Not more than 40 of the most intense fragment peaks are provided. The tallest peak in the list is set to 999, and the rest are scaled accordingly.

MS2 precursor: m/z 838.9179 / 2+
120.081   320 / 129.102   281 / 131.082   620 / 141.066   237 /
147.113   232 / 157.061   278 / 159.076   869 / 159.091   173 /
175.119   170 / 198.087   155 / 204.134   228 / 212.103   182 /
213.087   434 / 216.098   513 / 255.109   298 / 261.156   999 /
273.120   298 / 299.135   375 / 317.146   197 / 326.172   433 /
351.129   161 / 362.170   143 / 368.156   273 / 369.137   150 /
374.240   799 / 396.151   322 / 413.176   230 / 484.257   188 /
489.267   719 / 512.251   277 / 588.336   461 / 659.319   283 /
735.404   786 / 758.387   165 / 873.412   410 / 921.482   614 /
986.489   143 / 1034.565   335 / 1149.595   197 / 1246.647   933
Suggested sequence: SAGTNPDLWFVDIGGK
Assignment confidence: 99%
Modified residues: none
Molecular formula: C76H113N19O24
Explained intensity: 86%
Residues whose order the peaks leave open: S1-A2
Ions assigned:
147.113 → y1
204.134 → y2
261.156 → y3
374.240 → y4
489.267 → y5
588.336 → y6
735.404 → y7
921.482 → y8
1034.565 → y9
1149.595 → y10
1246.647 → y11
159.076 → b2
216.098 → b3
317.146 → b4
129.102 → y1-H2O
141.066 → b2-H2O
198.087 → b3-H2O
299.135 → b4-H2O
413.176 → b5-H2O
131.082 → a2
212.103 → int NP
213.087 → int PD
255.109 → int GTN-H2O
273.120 → int GTN
326.172 → int PDL
362.170 → int FVD
512.251 → int PDLW
659.319 → int PDLWF
758.387 → int PDLWFV
120.081 → imm. F
159.091 → imm. W

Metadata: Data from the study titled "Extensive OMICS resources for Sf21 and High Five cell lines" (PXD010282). Species listed for the study: Spodoptera frugiperda and Trichoplusia ni. enzyme=trypsin. Fragments with a clear isotope pattern were recalculated as singly charged ions.